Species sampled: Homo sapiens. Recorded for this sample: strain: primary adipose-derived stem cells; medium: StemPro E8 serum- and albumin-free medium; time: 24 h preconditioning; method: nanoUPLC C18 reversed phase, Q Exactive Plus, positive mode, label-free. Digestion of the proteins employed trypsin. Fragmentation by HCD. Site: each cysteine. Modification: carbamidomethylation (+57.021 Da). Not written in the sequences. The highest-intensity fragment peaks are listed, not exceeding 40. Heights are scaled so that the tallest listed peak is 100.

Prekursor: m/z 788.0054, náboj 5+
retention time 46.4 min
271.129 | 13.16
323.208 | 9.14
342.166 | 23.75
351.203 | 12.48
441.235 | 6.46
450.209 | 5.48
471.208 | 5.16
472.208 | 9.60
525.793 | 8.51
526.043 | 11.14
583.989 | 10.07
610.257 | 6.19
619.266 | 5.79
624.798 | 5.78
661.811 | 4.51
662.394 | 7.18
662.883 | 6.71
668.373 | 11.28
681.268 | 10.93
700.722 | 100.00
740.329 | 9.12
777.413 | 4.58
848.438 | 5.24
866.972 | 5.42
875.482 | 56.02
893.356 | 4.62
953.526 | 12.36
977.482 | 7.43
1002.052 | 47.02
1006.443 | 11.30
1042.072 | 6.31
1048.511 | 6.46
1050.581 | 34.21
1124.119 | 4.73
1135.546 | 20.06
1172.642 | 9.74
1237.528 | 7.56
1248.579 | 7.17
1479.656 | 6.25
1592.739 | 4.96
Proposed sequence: ACPSHQPDISSGLELPFPPGVPTLDNIKNICHLRR
Assignment confidence: very likely
Modifications: only the fixed ones
Theoretical neutral mass: 3934.9934 Da
Mass error: -0.7 ppm
Bond coverage: 10 of 34
Observed mass: 3934.991 Da
Peak annotations: [(351.203, "internal PPGV"), (450.209, "internal PSHQ"), (583.989, "y14+++"), (610.257, "b12-H2O++"), (619.266, "b12++"), (668.373, "y17+++"), (700.722, "y18+++"), (740.329, "b14++"), (866.972, "y14-NH3++"), (875.482, "y14++"), (893.356, "b8"), (953.526, "y16++"), (1002.052, "y17++"), (1006.443, "b9"), (1042.072, "y18-NH3++"), (1050.581, "y18++"), (1124.119, "y19++"), (1172.642, "y20++"), (1237.528, "b12"), (1479.656, "b14"), (1592.739, "b15")]